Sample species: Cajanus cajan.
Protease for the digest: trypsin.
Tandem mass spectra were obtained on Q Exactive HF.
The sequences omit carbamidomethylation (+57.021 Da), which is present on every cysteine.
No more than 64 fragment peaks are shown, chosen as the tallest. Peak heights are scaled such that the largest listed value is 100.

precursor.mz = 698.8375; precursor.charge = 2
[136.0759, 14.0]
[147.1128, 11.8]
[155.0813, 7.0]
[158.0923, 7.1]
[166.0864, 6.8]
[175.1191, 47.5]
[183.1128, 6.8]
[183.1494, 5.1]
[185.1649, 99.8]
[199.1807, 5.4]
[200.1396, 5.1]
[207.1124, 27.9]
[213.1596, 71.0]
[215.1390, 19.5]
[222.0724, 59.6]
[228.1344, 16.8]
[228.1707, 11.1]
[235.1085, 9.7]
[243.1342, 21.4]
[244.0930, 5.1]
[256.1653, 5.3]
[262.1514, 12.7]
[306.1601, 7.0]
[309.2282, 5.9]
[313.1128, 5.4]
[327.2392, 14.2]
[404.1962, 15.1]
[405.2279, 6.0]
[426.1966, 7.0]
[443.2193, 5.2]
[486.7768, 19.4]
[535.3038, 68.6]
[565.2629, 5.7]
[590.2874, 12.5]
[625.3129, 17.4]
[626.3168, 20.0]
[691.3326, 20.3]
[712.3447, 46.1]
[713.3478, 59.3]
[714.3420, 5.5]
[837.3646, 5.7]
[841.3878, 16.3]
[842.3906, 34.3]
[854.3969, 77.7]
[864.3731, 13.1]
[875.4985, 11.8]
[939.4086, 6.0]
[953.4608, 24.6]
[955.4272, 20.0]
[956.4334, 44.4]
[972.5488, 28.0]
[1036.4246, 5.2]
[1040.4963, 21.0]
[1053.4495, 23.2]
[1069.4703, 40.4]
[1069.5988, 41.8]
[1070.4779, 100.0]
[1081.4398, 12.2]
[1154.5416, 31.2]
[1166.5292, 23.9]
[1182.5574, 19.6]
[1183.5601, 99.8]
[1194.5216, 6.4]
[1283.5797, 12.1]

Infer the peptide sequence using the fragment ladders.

Since the precursor at m/z 698.8375 has charge 2+, its neutral mass is 1395.660 Da.

The y ladder begins at 19.018 (water plus a proton) and is read from the C-terminus:
y1 175.1191: +156.1013 = R
y2 306.1601: +131.0410 = M
y3 443.2193: +137.0592 = H
y4 590.2874: +147.0681 = F
y5 691.3326: +101.0452 = T
y6 854.3969: +163.0643 = Y
y7 953.4608: +99.0639 = V
y8 1040.4963: +87.0355 = S
y9 1154.5416: +114.0453 = N
y10 1283.5797: +129.0381 = E
Taking the last y ion from MH+ leaves 113.09 = L/I

The peptide assignment is IENSVYTFHMR, for which the calculated mass is 1395.661 Da. These steps cannot tell L from I.

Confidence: very high, 99%
Peak assignments:
175.1191: y1
306.1601: y2
443.2193: y3
590.2874: y4
691.3326: y5
854.3969: y6
953.4608: y7
1040.4963: y8
1154.5416: y9
1283.5797: y10
243.1342: b2
158.0923: y1-NH3
837.3646: y6-NH3
426.1966: b4-H2O
215.1390: a2
136.0759: imm(Y)